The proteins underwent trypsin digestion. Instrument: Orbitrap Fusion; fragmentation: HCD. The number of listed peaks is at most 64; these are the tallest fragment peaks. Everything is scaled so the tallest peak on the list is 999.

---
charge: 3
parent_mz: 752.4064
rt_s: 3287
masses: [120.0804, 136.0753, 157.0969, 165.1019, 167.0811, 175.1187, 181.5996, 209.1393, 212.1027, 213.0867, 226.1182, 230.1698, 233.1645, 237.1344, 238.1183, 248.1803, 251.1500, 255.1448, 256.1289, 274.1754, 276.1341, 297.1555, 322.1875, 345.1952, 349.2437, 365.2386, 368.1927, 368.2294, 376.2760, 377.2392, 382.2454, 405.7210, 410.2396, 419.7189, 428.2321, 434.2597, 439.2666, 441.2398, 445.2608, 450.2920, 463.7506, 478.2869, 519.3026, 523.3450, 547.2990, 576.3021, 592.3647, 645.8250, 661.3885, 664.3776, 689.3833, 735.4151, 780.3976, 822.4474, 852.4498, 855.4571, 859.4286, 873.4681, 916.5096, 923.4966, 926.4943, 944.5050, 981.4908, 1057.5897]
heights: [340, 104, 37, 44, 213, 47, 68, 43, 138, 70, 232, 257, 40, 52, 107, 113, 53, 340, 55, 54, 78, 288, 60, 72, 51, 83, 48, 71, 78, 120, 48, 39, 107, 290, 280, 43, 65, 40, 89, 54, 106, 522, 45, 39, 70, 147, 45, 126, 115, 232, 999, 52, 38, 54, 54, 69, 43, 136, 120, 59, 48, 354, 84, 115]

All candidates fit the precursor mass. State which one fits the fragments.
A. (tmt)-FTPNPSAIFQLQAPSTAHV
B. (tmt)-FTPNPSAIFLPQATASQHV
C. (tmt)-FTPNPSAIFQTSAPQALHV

Answer: C

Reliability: secure
Assigned peaks: 689.3833 = b4, 478.2869 = b2, 944.5050 = b7, 120.0804 = immonium F, 255.1448 = y2, 297.1555 = internal APQ, 230.1698 = tag ion, 226.1182 = internal PQ, 664.3776 = y6, 212.1027 = internal PN, 873.4681 = b6, 377.2392 = b1, 916.5096 = a7, 661.3885 = a4, 1057.5897 = b8, 410.2396 = internal PQAL, 238.1183 = internal PSA-H2O, 276.1341 = internal FQ, 368.2294 = y3, 547.2990 = internal PQALH, 855.4571 = b6-H2O, 439.2666 = y4, 322.1875 = internal ALH, 923.4966 = y9, 256.1289 = internal PSA, 450.2920 = a2, 822.4474 = y8, 251.1500 = internal LH, 735.4151 = y7, 237.1344 = y2-H2O, 349.2437 = a1, 926.4943 = b7-H2O, 368.1927 = internal APQA